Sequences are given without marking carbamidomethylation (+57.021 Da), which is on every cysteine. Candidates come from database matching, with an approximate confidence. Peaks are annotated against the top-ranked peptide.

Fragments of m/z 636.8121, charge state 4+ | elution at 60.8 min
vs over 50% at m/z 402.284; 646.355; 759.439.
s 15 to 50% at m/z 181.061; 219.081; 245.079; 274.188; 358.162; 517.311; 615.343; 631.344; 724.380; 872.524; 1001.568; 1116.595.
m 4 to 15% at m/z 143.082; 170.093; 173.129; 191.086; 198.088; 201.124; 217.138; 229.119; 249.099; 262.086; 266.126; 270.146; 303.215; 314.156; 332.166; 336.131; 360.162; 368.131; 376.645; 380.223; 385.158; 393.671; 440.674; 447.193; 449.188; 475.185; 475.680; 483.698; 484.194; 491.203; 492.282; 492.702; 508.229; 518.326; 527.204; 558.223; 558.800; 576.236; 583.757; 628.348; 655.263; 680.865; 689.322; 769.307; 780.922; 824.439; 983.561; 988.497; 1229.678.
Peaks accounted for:
303.215,y2+ +RK
402.284,y3+ +V
517.311,y4+ +D
646.355,y5+ +E
759.439,y6+ +L
380.223,y6++
872.524,y7+ +I
1001.568,y8+ +E
1116.595,y9+ +D
558.800,y9++
1229.678,y10+ +L
615.343,y10++
680.865,y11++ +M
724.380,y12++ +S
780.922,y13++ +L
824.439,y14++ +S
262.086,b2+ +NM(+15.99)
527.204,b4+ +QH
655.263,b5+ +Q
769.307,b6+ +N
385.158,b6++
449.188,b7++ +Q
492.702,b8++ +S
628.348,y5-H2O+
983.561,y8-H2O+
492.282,y8-H2O++
198.088,b2-CH4SO+
376.645,b6-NH3++
440.674,b7-NH3++
483.698,b8-H2O++
484.194,b8-NH3++
583.757,b10-H2O++
173.129,internal SL-CO
191.086,internal SM-CO
201.124,internal SL
219.081,internal SM
229.119,internal LD
245.079,internal DE
266.126,internal QH
314.156,internal LSM-H2O
332.166,internal LSM
358.162,internal LDE
360.162,internal MLD
447.193,internal SMLD
508.229,internal QHQN
Possible identities:
  NM(+15.99)QHQNQSLSMLDEILEDVRK [99%]
Mods: oxidation on M2; Chemical formula: C104H174N32O38S2; Monoisotopic mass: 2543.2108 Da; Backbone bonds with an ion: 17 of 20; From protein: Transmembrane and coiled-coil domain-containing protein 3 (TMCO3, Q6UWJ1); Location: 169-189; Precursor neutral mass: 2543.219 Da

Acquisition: The sample under study is from Homo sapiens. Proteins were digested with trypsin. Fragmentation: HCD.